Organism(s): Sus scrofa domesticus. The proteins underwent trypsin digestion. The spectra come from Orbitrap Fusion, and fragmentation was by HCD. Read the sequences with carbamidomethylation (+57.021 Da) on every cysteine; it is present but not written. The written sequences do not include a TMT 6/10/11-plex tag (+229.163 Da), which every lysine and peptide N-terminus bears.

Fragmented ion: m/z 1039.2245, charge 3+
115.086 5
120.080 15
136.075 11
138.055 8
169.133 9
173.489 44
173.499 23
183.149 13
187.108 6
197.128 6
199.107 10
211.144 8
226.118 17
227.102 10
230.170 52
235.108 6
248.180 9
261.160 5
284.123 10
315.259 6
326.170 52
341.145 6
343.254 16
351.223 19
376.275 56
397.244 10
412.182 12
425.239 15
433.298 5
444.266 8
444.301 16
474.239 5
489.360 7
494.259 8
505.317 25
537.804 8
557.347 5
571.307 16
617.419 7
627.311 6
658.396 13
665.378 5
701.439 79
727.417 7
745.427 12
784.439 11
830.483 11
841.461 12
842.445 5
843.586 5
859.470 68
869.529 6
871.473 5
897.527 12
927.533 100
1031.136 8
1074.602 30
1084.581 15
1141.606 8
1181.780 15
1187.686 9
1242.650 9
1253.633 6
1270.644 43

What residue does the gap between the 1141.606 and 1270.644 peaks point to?
That is a gap of 129.038, so it matches glutamate (E) (residue mass 129.043).

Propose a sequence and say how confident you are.
  VDLTSNPQGEPLDVSFLFPEPVEK, 0.99

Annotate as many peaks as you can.
376.275 y1, 505.317 y2, 701.439 y4, 351.223 y4 2+, 830.483 y5, 927.533 y6, 1074.602 y7, 537.804 y7 2+, 1187.686 y8, 444.266 b2, 557.347 b3, 658.396 b4, 745.427 b5, 859.470 b6, 1084.581 b8, 1141.606 b9, 1270.644 b10, 727.417 b5-H2O, 841.461 b6-H2O, 842.445 b6-NH3, 1242.650 a10, 169.133 internal PV-CO, 183.149 internal PL-CO, 187.108 internal VS, 197.128 internal PV, 199.107 internal EP-CO, 211.144 internal PL, 226.118 internal PQ, 227.102 internal EP, 235.108 internal SF, 261.160 internal FL, 284.123 internal GEP, 326.170 internal PLD, 412.182 internal PQGE, 425.239 internal PLDV, 120.080 imm F, 230.170 whole tag

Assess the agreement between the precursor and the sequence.
The m/z should be 1039.2250 in theory, so the error is -0.5 ppm.

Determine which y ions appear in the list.
y1, y2, y4, y5, y6, y7 and y8.

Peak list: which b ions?
b2, b3, b4, b5, b6, b8, b9 and b10.